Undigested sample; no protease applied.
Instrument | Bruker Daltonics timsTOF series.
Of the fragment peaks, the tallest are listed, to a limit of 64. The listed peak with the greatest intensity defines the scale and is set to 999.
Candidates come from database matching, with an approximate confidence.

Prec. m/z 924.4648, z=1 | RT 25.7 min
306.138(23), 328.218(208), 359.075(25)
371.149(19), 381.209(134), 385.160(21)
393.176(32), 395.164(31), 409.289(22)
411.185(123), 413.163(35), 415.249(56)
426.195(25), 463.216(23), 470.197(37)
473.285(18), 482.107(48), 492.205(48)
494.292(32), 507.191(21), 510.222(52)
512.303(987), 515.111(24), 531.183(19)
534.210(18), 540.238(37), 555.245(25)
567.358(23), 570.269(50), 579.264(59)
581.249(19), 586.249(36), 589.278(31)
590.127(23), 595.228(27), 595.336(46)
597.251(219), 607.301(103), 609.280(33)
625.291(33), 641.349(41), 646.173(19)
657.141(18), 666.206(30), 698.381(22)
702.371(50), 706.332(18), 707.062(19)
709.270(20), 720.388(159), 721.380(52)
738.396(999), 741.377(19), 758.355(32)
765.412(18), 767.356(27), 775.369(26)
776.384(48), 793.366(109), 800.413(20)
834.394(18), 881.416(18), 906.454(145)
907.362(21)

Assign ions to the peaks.
* 328.218 = y3 +PVL
* 415.249 = y4 +S
* 512.303 = y5 +P
* 641.349 = y6 +E
* 738.396 = y7 +P
* 413.163 = b4
* 510.222 = b5 +P
* 597.251 = b6 +S
* 793.366 = b8 +PV
* 494.292 = y5-H2O
* 720.388 = y7-H2O
* 395.164 = b4-H2O
* 492.205 = b5-H2O
* 775.369 = b8-H2O
* 906.454 = prec-H2O
* 381.209 = internal PSPV
* 411.185 = internal PEPS
* 607.301 = internal PEPSPV
* 721.380 = y7-H2O M+1

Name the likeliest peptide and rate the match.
{"GEPEPSPVL": "almost certain, 99%"}

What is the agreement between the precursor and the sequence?
Theory gives m/z 924.4673; the error is then -2.7 ppm.